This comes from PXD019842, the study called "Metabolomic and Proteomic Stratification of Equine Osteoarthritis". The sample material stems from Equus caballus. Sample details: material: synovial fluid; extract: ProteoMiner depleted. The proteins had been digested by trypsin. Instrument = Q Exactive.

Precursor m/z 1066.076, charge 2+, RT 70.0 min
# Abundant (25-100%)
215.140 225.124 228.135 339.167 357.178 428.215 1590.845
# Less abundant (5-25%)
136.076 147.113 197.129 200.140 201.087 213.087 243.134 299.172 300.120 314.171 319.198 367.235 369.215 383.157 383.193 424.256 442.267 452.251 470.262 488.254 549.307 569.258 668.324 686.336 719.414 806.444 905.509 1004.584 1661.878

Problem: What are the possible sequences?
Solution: EINLAPDSTSVVVSGLMVATK (confidence 99%)

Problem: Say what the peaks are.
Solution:
147.113 → y1
319.198 → y3
549.307 → y5
719.414 → y7
806.444 → y8
905.509 → y9
1004.584 → y10
1590.845 → y16
1661.878 → y17
243.134 → b2
357.178 → b3
470.262 → b4
225.124 → b2-H2O
339.167 → b3-H2O
452.251 → b4-H2O
215.140 → a2
442.267 → a4
200.140 → IN-CO internal
213.087 → PD internal
228.135 → IN internal
299.172 → NLA internal
300.120 → PDS internal

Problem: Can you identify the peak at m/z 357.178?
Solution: The annotation at m/z 357.178 is b3, which stands for the first 3 residues (EIN), charge 1+.

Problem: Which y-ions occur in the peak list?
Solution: y1, y3, y5, y7, y8, y9, y10, y16 and y17.

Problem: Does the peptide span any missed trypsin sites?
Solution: It has none.